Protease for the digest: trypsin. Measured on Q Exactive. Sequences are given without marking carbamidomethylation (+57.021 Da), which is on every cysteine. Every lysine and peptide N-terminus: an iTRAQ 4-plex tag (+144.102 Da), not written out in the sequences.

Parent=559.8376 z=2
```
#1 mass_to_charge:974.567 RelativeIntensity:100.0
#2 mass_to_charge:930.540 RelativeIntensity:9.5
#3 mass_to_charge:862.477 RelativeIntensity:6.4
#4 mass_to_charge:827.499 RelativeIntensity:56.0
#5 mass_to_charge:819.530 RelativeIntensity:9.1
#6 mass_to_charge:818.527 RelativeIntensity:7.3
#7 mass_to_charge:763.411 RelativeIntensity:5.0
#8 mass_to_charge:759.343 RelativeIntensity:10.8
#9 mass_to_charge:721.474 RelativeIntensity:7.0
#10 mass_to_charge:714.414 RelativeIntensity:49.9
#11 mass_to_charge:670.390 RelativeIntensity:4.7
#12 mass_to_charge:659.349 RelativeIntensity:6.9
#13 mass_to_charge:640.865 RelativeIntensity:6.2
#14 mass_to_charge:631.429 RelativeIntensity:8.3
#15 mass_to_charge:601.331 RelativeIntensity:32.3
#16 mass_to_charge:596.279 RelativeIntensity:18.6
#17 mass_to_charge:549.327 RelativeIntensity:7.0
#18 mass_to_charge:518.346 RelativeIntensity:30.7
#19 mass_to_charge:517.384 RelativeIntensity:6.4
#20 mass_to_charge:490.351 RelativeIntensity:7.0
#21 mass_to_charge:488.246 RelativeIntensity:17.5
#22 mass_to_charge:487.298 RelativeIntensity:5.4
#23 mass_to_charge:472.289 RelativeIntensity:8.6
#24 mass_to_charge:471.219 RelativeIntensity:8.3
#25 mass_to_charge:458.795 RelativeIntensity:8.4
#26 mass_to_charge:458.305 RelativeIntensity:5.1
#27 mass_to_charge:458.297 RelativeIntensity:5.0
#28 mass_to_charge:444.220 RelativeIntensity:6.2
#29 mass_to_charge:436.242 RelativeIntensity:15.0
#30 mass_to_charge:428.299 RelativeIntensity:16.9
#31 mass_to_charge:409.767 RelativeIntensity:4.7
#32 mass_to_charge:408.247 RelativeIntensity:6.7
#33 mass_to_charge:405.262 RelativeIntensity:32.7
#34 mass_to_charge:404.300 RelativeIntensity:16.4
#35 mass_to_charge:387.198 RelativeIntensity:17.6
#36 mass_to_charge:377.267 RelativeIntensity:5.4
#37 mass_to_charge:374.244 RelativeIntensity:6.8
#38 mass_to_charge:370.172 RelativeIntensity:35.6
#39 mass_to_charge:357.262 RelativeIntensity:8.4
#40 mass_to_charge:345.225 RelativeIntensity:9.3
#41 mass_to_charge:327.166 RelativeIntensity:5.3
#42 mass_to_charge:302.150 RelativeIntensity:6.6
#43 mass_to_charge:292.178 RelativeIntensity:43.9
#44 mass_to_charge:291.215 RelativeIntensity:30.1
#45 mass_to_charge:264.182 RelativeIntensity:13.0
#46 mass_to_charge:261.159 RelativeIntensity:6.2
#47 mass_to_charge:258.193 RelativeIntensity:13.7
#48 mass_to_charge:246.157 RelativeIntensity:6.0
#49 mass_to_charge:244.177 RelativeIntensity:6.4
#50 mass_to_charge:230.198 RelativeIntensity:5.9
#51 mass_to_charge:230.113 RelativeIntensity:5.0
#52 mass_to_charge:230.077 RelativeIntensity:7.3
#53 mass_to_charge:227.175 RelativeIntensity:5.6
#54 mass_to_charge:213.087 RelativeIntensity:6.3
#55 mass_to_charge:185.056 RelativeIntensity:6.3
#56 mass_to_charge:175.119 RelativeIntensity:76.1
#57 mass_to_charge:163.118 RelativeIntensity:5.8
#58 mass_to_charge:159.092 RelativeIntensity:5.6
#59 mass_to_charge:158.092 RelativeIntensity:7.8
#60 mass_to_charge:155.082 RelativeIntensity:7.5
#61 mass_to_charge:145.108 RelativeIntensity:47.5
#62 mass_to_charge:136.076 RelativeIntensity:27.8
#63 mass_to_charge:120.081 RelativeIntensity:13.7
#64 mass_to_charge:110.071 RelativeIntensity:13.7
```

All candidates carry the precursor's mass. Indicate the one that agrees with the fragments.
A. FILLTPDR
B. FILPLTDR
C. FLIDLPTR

Answer: A
b and y ions that find a matching peak: 10 for A, 7 for B and 7 for C.

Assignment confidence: 99%
Fragment ions: y1 at 175.119 | y3 at 387.198 | y4 at 488.246 | y5 at 601.331 | y6 at 714.414 | y7 at 827.499 | b1 at 292.178 | b2 at 405.262 | b3 at 518.346 | b4 at 631.429 | y1-NH3 at 158.092 | y3-NH3 at 370.172 | y4-NH3 at 471.219 | a1 at 264.182 | a2 at 377.267 | a3 at 490.351 | int PD at 213.087 | int IL at 227.175 | imm. F at 120.081 | cleaved tag at 145.108